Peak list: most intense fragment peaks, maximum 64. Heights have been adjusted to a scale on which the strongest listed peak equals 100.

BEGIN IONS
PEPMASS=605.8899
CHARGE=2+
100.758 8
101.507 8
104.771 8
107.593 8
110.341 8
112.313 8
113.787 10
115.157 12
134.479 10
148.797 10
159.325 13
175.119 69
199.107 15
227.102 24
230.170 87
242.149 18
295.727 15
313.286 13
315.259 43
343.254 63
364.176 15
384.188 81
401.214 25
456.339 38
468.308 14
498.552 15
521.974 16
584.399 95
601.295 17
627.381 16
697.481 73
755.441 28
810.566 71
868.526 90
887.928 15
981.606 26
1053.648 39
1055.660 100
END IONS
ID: [TMT6plex]-ILQLLPER
Match confidence: 0.99
Not ruled out: none
Molecular formula: C53[13C]4H100N13[15N]O14
Error: +0.4 ppm
Explained intensity: 68%
Cleavages seen: 6 of 7
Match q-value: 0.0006
Ion assignments: 175.119 [y1], 199.107 [internal PE-CO], 227.102 [internal PE], 230.170 [tag ion], 242.149 [internal LQ], 315.259 [a1], 343.254 [b1], 384.188 [y3-NH3], 401.214 [y3], 456.339 [b2], 584.399 [b3], 627.381 [y5], 697.481 [b4], 755.441 [y6], 810.566 [b5], 868.526 [y7]

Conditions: Taxonomy: Canis lupus familiaris. Experimental condition: strain: MDCK-II. Digestion protease: trypsin. Source instrument: Orbitrap Fusion Lumos.